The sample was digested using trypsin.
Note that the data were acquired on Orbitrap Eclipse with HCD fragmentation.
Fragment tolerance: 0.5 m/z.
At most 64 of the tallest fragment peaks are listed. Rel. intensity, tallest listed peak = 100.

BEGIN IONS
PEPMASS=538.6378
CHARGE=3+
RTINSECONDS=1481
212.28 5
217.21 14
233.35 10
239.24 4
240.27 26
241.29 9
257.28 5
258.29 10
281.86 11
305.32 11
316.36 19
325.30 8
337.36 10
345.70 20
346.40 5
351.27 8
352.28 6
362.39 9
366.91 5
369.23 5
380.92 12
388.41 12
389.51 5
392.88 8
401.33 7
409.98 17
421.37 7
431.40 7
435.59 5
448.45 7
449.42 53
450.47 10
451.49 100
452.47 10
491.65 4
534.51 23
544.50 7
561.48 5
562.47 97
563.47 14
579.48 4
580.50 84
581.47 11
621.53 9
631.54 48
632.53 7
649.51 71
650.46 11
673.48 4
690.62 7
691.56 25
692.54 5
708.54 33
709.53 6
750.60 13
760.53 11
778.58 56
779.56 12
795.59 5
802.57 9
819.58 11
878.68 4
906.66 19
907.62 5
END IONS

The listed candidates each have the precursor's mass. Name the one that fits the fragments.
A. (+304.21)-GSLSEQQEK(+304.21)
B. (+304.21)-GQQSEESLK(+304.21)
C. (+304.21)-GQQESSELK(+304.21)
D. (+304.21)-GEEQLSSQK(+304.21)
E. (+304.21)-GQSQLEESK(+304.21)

A ((+304.21)-GSLSEQQEK(+304.21)).

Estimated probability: 0.99
Peaks accounted for: 451.49 y1, 562.47 b3, 580.50 y2, 649.51 b4, 778.58 b5, 449.42 b2, 631.54 b4-H2O, 708.54 y3, 691.56 y3-NH3, 534.51 a3, 906.66 b6, 316.36 b4-H2O^2, 409.98 y4-H2O^2, 779.56 b5+i, 380.92 b5-H2O^2, 760.53 b5-H2O, 650.46 b4+i, 581.47 y2+i, 819.58 y4-NH3, 452.47 y1+i, 450.47 b2+i, 362.39 b1, 325.30 b4^2, 632.53 b4-H2O+i, 544.50 b3-H2O, 690.62 y3-H2O, 421.37 a2, 431.40 b2-H2O, 709.53 y3+i, 692.54 y3-NH3+i, 907.62 b6+i